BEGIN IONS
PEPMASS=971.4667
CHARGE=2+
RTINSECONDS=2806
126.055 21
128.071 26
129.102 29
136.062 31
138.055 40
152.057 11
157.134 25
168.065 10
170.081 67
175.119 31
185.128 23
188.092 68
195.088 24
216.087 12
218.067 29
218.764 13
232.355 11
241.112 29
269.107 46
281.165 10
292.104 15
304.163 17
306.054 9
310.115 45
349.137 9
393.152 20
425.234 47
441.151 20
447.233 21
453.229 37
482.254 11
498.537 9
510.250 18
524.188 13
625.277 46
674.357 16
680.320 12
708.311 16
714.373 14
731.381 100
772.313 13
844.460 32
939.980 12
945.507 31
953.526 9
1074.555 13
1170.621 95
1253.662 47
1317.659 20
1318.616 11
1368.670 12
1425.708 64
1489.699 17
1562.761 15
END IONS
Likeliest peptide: ALMHGDM[Oxidation]PQTIGGGIGQSR [0.99]
Modifications: oxidation on M7; Elemental formula: C79H132N26O27S2; Calculated monoisotopic mass: 1940.9197 Da; Intensity explained: 54%; Bonds covered: 11 of 18; Protein: Aspartate--ammonia ligase (asnA, B4F0D5); Location: 281-299; Species: Proteus mirabilis
Annotation: y8 (731.381), y12 (1170.621), y15-CH4SO (1425.708), y13-CH4SO (1253.662), a4 (425.234), b6 (625.277), internal HGD (310.115), b4 (453.229), y9 (844.460), y10 (945.507), y1 (175.119), a2 (157.134), b2 (185.128), y4 (447.233), y13 (1317.659), b5 (510.250), y15 (1489.699), y7 (674.357), b7-CH4SO (708.311), y16-CH4SO (1562.761), b7 (772.313), a5 (482.254), b14-CH4SO (1318.616)

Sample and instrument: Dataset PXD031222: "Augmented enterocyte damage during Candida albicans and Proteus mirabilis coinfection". Species listed for the study: Candida albicans and Proteus mirabilis HI4320. The sample: strain: HI4320; medium: KBM cell culture medium; treatment: none (unconditioned medium); time: 5 h. The sample was digested using trypsin. The mass spectrometer used for acquisition was Q Exactive HF.